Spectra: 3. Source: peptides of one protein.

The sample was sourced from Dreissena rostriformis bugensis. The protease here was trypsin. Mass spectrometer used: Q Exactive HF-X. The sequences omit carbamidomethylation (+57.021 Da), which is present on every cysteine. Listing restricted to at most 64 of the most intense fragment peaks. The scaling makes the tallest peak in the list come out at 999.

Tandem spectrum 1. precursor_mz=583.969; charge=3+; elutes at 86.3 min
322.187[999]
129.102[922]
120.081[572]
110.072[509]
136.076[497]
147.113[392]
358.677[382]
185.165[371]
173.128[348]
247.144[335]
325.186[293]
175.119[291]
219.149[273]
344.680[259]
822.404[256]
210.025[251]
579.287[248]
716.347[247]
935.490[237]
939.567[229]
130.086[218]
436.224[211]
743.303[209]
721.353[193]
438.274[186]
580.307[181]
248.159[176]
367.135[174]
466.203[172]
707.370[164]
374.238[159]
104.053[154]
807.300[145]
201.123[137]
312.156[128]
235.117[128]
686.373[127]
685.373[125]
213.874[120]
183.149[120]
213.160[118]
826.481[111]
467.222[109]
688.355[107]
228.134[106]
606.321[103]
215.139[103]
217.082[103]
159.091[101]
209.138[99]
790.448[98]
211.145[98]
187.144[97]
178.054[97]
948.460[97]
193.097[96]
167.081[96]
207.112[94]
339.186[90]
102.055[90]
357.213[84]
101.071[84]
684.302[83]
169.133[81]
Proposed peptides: {"DNHVLHVIDTGIGMTK": "99%"}
Fragment matches: 104.053 -> imm(M) | 110.072 -> imm(H) | 129.102 -> y1-H2O | 130.086 -> y1-NH3 | 147.113 -> y1 | 228.134 -> GIG internal | 248.159 -> y2 | 358.677 -> b6^2 | 367.135 -> b3 | 436.224 -> y4 | 466.203 -> b4 | 579.287 -> b5 | 606.321 -> y6 | 688.355 -> a6 | 707.370 -> y7 | 716.347 -> b6 | 822.404 -> y8 | 935.490 -> y9

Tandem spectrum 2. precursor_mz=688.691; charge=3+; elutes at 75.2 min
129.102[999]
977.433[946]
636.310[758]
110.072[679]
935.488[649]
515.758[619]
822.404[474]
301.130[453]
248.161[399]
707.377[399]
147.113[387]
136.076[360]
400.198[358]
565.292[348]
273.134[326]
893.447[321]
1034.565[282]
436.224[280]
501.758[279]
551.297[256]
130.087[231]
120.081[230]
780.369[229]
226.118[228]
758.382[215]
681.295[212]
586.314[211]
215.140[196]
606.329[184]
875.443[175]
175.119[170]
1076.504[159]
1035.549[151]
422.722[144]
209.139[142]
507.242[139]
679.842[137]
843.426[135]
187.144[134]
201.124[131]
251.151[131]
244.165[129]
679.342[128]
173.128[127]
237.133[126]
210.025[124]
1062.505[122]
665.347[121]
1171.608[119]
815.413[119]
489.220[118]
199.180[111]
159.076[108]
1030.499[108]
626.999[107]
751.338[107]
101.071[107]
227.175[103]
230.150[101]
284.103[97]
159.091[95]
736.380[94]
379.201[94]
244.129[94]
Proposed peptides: {"ADKDNHVLHVIDTGIGMTK": "99%"}
Fragment matches: 110.072 -> imm(H) | 129.102 -> y1-H2O | 130.087 -> y1-NH3 | 147.113 -> y1 | 159.076 -> a2 | 209.139 -> HV-CO internal | 230.150 -> y2-H2O | 237.133 -> HV internal | 244.129 -> DK internal | 248.161 -> y2 | 251.151 -> LH internal | 379.201 -> y3 | 436.224 -> y4 | 507.242 -> b9-NH3^2 | 515.758 -> b9^2 | 565.292 -> b10^2 | 586.314 -> y11^2 | 606.329 -> y6 | 679.342 -> b12^2 | 679.842 -> b12^2 iso1 | 681.295 -> b6 | 707.377 -> y7 | 758.382 -> b14^2 | 780.369 -> b7 | 822.404 -> y8 | 843.426 -> b16^2 | 893.447 -> b8 | 935.488 -> y9 | 1030.499 -> b9 | 1034.565 -> y10 | 1171.608 -> y11

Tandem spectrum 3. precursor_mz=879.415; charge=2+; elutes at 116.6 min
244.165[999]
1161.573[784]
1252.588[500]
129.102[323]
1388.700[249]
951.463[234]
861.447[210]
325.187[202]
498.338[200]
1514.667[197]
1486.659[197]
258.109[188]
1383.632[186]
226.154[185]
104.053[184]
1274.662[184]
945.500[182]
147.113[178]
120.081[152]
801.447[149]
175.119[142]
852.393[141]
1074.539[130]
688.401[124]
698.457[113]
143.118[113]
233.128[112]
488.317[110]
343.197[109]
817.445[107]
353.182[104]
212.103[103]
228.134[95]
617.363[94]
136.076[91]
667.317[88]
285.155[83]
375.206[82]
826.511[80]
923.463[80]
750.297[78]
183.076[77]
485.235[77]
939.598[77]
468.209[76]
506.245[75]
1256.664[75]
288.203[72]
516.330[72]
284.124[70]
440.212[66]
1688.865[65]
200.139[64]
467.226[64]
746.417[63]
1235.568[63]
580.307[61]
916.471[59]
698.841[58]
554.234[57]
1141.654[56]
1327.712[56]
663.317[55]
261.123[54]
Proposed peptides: {"RVFITEDFEDMMPK": "99%"}
Fragment matches: 104.053 -> imm(M) | 120.081 -> imm(F) | 129.102 -> y1-H2O | 147.113 -> y1 | 226.154 -> y2-H2O | 244.165 -> y2 | 375.206 -> y3 | 506.245 -> y4 | 516.330 -> b4 | 746.417 -> b6 | 861.447 -> b7 | 1235.568 -> b10-NH3 | 1252.588 -> b10 | 1383.632 -> b11 | 1514.667 -> b12

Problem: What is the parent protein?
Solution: Histidine kinase/HSP90-like ATPase domain-containing protein (DPMN_005153, A0A9D4MS56, Dreissena polymorpha).

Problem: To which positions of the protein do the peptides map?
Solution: ADKDNHVLHVIDTGIGMTK (138-156), DNHVLHVIDTGIGMTK (141-156), RVFITEDFEDMMPK (416-429).

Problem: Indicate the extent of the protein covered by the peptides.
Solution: They cover 33 of 798 residues (4%).